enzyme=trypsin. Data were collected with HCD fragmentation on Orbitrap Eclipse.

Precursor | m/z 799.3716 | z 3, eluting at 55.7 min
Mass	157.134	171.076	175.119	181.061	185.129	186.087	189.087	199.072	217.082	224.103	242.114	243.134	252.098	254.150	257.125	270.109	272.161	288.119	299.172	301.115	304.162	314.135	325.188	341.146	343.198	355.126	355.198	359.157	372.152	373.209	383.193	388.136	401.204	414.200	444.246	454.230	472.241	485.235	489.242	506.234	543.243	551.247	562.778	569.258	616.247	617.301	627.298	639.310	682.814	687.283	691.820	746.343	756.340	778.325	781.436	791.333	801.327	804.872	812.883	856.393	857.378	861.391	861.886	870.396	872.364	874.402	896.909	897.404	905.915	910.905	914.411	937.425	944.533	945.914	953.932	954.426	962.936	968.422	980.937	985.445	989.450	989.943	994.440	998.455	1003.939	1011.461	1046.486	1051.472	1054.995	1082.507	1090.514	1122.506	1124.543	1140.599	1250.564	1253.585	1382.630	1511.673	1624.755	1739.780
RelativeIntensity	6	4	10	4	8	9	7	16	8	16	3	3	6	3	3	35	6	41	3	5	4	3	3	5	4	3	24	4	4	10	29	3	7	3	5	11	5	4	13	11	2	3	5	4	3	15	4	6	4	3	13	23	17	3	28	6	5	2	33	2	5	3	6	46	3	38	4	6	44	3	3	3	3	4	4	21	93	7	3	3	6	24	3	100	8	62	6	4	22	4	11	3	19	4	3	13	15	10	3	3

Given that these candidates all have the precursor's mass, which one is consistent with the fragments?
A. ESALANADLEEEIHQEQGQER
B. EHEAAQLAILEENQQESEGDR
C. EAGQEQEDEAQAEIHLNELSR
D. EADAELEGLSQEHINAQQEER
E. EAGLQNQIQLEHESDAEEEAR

The answer is A. Compare the matched b and y ions: 29 for A, 1 for B, 1 for C, 7 for D and 2 for E.

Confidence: 0.99
Assignments: 157.134 int. AL-CO | 175.119 y1 | 185.129 int. AL | 186.087 int. AN | 189.087 a2 | 199.072 b2-H2O | 217.082 b2 | 243.134 int. LE | 254.150 int. SAL-H2O | 257.125 int. ANA | 270.109 b3-H2O | 272.161 int. SAL | 288.119 b3 | 299.172 int. LAN | 301.115 int. NAD | 304.162 y2 | 343.198 int. SALA | 372.152 int. ANAD | 373.209 a4 | 383.193 b4-H2O | 388.136 int. EEE | 401.204 b4 | 414.200 int. NADL | 444.246 a5 | 454.230 b5-H2O | 472.241 b5 | 489.242 y4 | 506.234 y8++ | 562.778 y9++ | 569.258 b6-NH3 | 617.301 y5 | 627.298 y10++ | 639.310 b7-H2O | 682.814 y11-H2O++ | 691.820 y11++ | 746.343 y6 | 756.340 y12++ | 812.883 y13++ | 856.393 y7-H2O | 857.378 y7-NH3 | 861.391 y14-H2O++ | 861.886 y14-NH3++ | 870.396 y14++ | 874.402 y7 | 896.909 y15-H2O++ | 897.404 y15-NH3++ | 905.915 y15++ | 945.914 b17-NH3++ | 953.932 y16-H2O++ | 962.936 y16++ | 989.450 y17-H2O++ | 989.943 y17-NH3++ | 994.440 y8-NH3 | 998.455 y17++ | 1011.461 y8 | 1046.486 y18-NH3++ | 1054.995 y18++ | 1090.514 y19++ | 1124.543 y9 | 1253.585 y10 | 1382.630 y11 | 1511.673 y12 | 1624.755 y13 | 1739.780 y14